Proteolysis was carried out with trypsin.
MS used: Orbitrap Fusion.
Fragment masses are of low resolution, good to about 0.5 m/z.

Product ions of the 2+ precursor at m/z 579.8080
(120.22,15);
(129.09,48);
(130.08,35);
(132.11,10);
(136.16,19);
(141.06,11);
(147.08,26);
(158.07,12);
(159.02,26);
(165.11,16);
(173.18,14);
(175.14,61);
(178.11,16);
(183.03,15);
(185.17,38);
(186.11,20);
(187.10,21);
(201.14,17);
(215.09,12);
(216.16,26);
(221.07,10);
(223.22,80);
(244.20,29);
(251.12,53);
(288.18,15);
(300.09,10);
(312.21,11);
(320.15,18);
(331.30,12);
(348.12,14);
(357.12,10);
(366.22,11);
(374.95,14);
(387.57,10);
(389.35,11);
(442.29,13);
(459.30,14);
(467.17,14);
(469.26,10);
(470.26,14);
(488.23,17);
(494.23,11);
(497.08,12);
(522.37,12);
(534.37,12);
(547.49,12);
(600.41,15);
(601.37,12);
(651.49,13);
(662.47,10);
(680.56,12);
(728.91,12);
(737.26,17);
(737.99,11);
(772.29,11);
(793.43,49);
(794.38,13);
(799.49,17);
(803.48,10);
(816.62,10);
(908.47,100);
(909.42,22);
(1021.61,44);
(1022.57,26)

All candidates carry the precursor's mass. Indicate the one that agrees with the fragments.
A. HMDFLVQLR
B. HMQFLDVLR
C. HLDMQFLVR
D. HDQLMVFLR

C

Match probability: 99%
Peak labels: 120.22 -> Imm-F, 158.07 -> y(1)-NH3, 175.14 -> y(1), 223.22 -> a(2), 251.12 -> b(2), 348.12 -> b(3)-H2O, 366.22 -> b(3), 469.26 -> a(4), 534.37 -> y(4), 662.47 -> y(5), 772.29 -> b(6), 793.43 -> y(6), 794.38 -> y(6) isotope, 908.47 -> y(7), 909.42 -> y(7) isotope, 1021.61 -> y(8), 1022.57 -> y(8) isotope